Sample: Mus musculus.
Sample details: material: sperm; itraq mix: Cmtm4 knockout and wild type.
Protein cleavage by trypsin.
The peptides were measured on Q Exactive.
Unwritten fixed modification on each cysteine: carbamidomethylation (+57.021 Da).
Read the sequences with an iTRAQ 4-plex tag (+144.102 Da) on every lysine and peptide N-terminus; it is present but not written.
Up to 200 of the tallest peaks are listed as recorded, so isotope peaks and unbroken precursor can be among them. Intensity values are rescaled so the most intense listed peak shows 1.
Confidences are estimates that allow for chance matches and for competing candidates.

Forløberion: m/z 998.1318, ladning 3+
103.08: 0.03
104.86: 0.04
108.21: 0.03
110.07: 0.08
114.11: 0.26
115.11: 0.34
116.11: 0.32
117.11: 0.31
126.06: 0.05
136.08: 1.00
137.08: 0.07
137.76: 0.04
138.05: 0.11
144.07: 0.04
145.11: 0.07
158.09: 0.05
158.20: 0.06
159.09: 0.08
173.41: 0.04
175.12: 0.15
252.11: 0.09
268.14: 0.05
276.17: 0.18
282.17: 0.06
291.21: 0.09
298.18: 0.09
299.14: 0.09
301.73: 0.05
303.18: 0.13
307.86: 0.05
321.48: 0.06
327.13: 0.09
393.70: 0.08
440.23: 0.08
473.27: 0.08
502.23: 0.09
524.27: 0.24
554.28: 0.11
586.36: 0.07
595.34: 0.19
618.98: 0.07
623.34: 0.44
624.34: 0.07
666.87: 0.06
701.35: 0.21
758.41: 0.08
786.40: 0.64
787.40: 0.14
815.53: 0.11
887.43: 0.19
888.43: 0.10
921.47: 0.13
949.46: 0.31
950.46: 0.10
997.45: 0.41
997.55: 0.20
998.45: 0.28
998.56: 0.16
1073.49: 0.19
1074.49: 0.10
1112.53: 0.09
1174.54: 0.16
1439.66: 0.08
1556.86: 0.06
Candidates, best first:
1) HGQGVYYYVNNDTYTGEWFNHQR (confidence 0.90)
Elemental formula: C133[13C]3H182N37[15N]O40 | Monoisotopic mass: 2991.3447 Da | Mass error: +9.7 ppm | Explained intensity: 72% | Bonds covered: 14 of 22 | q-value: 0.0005 | Protein: Radial spoke head 1 homolog (Rsph1, Q8VIG3) | Position in protein: 100-122 | Precursor neutral mass: 2991.374 Da | Residues whose order the peaks leave open: G2-G4, V9-Y14, G16-E17
Assigned peaks:
m/z 110.07: imm(H)
m/z 114.11: reporter ion
m/z 115.11: reporter ion
m/z 116.11: reporter ion
m/z 117.11: reporter ion
m/z 136.08: imm(Y)
m/z 137.08: imm(Y) iso1
m/z 145.11: tag ion
m/z 158.09: y1-NH3
m/z 159.09: imm(W)
m/z 175.12: y1
m/z 252.11: int. NH
m/z 282.17: b1
m/z 299.14: int. YY-CO
m/z 303.18: y2
m/z 327.13: int. YY
m/z 393.70: b6++
m/z 440.23: y3
m/z 524.27: b4
m/z 554.28: y4
m/z 595.34: a5
m/z 623.34: b5
m/z 624.34: b5 iso1
m/z 701.35: y5
m/z 758.41: a6
m/z 786.40: b6
m/z 787.40: b6 iso1
m/z 887.43: y6
m/z 888.43: y6 iso1
m/z 921.47: a7
m/z 949.46: b7
m/z 950.46: b7 iso1
m/z 1073.49: y8
m/z 1074.49: y8 iso1
m/z 1112.53: b8
m/z 1174.54: y9